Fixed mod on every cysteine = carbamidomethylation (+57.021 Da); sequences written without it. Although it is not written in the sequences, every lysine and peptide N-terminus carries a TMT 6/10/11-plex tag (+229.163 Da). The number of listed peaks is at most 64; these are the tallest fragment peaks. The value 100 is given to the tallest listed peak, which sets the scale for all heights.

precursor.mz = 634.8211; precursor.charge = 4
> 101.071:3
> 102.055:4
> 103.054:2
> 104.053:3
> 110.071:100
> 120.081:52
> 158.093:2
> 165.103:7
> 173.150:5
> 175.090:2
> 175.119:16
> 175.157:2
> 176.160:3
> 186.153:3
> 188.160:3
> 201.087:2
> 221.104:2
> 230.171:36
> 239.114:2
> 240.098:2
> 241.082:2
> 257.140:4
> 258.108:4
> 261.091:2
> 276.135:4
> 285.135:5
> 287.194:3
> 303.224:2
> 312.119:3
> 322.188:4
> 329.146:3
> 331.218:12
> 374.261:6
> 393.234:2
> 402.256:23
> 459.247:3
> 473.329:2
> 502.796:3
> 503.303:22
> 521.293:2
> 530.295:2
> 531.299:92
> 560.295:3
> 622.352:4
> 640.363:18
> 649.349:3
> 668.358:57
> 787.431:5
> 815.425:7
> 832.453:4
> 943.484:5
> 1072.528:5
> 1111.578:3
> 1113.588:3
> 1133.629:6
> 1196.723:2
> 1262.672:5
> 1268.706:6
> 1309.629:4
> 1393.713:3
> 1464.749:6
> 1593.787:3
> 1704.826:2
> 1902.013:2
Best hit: TAEHFQEAMEESKTHFR
Chance of being right: 99%
Modifications: only the fixed ones
Matched intensity: 88%
Bond coverage: 15 of 16
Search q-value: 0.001
Taxon: Homo sapiens
Residues whose order the peaks leave open: S12-K13
Interpreted peaks:
101.07 Q immonium
102.06 E immonium
104.05 M immonium
110.07 H immonium
120.08 F immonium
158.09 y1-NH3
175.12 y1
201.09 internal AE
221.10 internal TH-H2O
230.17 intact tag
239.11 internal TH
240.10 internal QE-H2O
257.14 internal HF-CO
258.11 internal QE
261.09 internal ME
276.14 internal FQ
285.14 internal HF
303.22 a1
322.19 y2
329.15 internal QEA
331.22 b1
374.26 a2
402.26 b2
459.25 y3
502.80 y6^2
503.30 a3
531.30 b3
560.30 y4
640.36 a4
668.36 b4
787.43 a5
815.43 b5
943.48 b6
1072.53 b7
1133.63 y7
1262.67 y8
1393.71 y9
1464.75 y10
1593.79 y11
1704.83 y12-NH3

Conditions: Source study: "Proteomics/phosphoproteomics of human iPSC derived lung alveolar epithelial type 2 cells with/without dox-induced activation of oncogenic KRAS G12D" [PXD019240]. Taxonomy: Homo sapiens. Enzyme used for proteolysis: trypsin. Run on Q Exactive HF-X. Fragment peaks have been charge-reduced to 1+ wherever their charge could be determined.